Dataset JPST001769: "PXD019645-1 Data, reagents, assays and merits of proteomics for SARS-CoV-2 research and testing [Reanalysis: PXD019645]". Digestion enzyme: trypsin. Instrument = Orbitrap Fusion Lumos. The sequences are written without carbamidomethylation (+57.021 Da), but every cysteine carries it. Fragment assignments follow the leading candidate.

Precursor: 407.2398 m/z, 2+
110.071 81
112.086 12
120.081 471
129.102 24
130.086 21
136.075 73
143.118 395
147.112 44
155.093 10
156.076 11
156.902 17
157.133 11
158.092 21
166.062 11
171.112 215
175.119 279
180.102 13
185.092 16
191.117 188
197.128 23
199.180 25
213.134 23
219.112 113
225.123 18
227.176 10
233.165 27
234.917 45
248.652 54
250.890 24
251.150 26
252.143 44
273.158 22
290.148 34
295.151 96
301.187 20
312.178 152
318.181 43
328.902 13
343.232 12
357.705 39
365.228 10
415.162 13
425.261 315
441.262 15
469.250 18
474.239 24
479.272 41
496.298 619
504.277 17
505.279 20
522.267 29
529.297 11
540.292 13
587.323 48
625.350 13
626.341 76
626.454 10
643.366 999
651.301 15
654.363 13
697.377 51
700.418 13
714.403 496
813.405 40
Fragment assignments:
- y1 +R, 175.119
- y2 +H, 312.178
- y3 +L, 425.261
- y4 +A, 496.298
- y4^2, 248.652
- y5 +F, 643.366
- y6 +A, 714.403
- y6^2, 357.705
- b2 +VA, 171.112
- b3 +F, 318.181
- y1-17, 158.092
- y2-17, 295.151
- y4-17, 479.272
- y5-17, 626.341
- y6-17, 697.377
- a2, 143.118
- internal AF-28, 191.117
- internal AF, 219.112
- internal LH, 251.150
- internal AFA, 290.148
- immonium H, 110.071
- immonium R-17, 112.086
- immonium F, 120.081
Suggested sequence: VAFALHR (confident, 99%)
Elemental formula: C38H60N12O8 | Mass error: -0.8 ppm | Measured neutral mass: 812.465 Da